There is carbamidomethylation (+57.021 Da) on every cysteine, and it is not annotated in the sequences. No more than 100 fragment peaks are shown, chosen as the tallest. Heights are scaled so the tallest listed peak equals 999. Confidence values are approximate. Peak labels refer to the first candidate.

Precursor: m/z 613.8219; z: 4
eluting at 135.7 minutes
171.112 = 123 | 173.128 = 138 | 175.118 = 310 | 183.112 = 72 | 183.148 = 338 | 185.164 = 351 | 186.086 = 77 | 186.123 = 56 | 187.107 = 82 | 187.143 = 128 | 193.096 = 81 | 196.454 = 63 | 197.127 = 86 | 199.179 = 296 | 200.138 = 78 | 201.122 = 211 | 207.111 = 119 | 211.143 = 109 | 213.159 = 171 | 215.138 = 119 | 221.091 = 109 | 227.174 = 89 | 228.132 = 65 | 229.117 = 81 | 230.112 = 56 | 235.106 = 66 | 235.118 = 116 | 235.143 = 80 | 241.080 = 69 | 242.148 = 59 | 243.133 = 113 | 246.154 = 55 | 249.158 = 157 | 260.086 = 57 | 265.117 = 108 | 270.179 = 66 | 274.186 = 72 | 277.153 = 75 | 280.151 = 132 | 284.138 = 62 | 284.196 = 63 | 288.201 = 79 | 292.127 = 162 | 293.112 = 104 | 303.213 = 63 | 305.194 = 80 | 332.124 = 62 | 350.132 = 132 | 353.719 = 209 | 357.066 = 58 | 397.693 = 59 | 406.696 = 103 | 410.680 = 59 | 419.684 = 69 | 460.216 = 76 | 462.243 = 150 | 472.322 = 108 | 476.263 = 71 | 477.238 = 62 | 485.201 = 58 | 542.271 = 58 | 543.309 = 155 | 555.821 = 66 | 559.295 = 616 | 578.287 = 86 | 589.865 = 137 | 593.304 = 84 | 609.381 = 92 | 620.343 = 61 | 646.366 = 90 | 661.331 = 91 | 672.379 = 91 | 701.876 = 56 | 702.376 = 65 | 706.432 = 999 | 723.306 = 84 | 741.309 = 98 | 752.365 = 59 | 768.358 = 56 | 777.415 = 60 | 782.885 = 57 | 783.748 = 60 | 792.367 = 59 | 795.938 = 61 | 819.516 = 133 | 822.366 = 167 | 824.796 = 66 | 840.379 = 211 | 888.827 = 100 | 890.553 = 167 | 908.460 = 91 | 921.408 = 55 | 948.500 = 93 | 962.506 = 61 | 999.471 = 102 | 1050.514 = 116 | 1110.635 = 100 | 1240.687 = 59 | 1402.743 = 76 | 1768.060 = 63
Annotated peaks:
* 175.118 = y1
* 260.086 = b3
* 288.201 = y2
* 292.127 = internal GYA
* 305.194 = y5(2+)
* 332.124 = internal YEG-H2O
* 350.132 = internal YEG
* 353.719 = y6(2+)
* 460.216 = b10-H2O(2+)
* 472.322 = y4
* 485.201 = b6-H2O
* 555.821 = y10(2+)
* 609.381 = y5
* 620.343 = y11(2+)
* 701.876 = y12(2+)
* 702.376 = y12(2+) M+1
* 706.432 = y6
* 723.306 = b8-H2O
* 741.309 = b8
* 819.516 = y7
* 822.366 = b9-H2O
* 840.379 = b9
* 890.553 = y8
* 1050.514 = b11
* 1110.635 = y10
* 1402.743 = y12
Interpretation: SGDGVSHTVPIYEGYALPHAILR
Confidence in the match: high
Modified residues: none | Theoretical neutral mass: 2451.2547 Da | Matched intensity: 33% | Cleavages seen: 13 of 22 | Peptide ends: one end was not made by the enzyme | Order taken from the database: S1-D3, G4-T8, P10-I11, G14-Y15, A20-I21

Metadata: Sample: Sparus aurata. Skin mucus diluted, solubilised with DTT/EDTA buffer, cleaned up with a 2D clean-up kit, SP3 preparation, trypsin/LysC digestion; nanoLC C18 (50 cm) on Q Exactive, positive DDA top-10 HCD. Experimental condition: material: skin mucus; treatment: hypoxia. Proteolytic enzyme: trypsin. Spectrometer: Q Exactive.